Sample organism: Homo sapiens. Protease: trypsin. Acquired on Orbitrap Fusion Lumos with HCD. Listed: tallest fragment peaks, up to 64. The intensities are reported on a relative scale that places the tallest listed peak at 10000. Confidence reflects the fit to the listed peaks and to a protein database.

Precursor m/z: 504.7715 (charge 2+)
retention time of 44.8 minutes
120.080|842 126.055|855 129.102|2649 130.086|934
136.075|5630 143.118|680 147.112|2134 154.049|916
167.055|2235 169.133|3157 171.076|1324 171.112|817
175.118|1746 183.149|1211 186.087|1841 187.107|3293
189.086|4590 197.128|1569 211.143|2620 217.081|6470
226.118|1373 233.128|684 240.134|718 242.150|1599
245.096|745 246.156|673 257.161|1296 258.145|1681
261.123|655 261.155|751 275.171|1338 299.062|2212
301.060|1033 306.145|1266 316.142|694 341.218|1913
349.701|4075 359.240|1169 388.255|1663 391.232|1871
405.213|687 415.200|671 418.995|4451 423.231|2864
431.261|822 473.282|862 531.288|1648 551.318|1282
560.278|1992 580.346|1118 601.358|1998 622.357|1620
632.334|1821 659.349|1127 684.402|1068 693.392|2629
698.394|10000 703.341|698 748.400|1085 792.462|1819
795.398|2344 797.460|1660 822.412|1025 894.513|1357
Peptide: SEVAAYLQK
Conf.: almost certain
Mods: none
Theoretical neutral mass: 1007.5288 Da
Precursor mass error: -0.3 ppm
Cleavages seen: 7 of 8
Protein match: PH and SEC7 domain-containing protein 4 (PSD4, Q8NDX1)
Residues: 604-612
Protein's organism: Homo sapiens
Precursor neutral mass: 1007.528 Da
Order not fixed by the main ion series: S1-E2
Marked peaks:
129.102 y1-18
130.086 y1-17
136.075 Imm-Y
147.112 y1
189.086 a2
217.081 b2
242.150 int VAA
257.161 y2-18
258.145 y2-17
275.171 y2
306.145 int AAY
388.255 y3
405.213 int YLQ
551.318 y4
622.357 y5
693.392 y6
792.462 y7